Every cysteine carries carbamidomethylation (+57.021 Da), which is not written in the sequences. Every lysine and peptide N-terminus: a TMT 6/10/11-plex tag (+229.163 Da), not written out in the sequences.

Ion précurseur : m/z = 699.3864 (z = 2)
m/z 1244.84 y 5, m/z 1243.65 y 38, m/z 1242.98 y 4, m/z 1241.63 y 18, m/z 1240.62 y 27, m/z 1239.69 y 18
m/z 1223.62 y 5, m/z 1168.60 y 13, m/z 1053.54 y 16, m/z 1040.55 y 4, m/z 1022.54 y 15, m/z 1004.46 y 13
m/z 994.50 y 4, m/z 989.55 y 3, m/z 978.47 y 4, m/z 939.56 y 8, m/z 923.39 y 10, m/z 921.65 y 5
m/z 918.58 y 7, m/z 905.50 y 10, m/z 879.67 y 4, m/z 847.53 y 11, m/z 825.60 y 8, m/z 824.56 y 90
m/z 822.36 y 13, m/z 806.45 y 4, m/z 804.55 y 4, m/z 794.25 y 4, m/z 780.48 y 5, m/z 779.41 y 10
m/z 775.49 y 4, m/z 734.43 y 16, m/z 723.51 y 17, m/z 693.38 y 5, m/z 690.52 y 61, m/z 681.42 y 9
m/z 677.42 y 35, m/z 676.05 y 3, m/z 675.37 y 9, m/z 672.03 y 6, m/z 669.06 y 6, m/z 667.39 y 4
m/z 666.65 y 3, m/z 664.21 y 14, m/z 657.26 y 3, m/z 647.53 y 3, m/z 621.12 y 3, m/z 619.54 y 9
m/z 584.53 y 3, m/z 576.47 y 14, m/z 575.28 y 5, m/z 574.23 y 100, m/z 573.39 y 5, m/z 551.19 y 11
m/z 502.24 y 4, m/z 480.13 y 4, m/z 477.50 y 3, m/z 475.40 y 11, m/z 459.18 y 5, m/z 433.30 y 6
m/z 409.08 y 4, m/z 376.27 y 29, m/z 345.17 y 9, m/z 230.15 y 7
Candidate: DNDTFTVK
Probability correct: 0.99
Could also be: n/a
Modifications: only the fixed ones
Chemical formula: C56[13C]8H102N12[15N]2O20
Calculated mass: 1396.7604 Da
Error: -1.5 ppm
Matched intensity: 57%
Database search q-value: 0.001
Measured neutral mass: 1396.758 Da
Specificity: one end was not made by the enzyme
Order taken from the database: none
Fragment matches: 345.17 is b1; 376.27 is y1; 459.18 is b2; 475.40 is y2; 574.23 is b3; 575.28 is b3 M+1; 576.47 is y3; 657.26 is b4-H2O; 675.37 is b4; 690.52 is parent-H2O^2; 723.51 is y4; 804.55 is b5-H2O; 806.45 is y5-H2O; 822.36 is b5; 824.56 is y5; 825.60 is y5 M+1; 905.50 is b6-H2O; 921.65 is y6-H2O; 923.39 is b6; 939.56 is y6; 994.50 is a7; 1004.46 is b7-H2O; 1022.54 is b7; 1053.54 is y7

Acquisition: The sample is from Homo sapiens. Cleavage enzyme: trypsin. The fragmentation method was CID, and the measurements were made on Orbitrap Fusion Lumos. Low-resolution MS/MS; allow 0.5 m/z on fragment masses.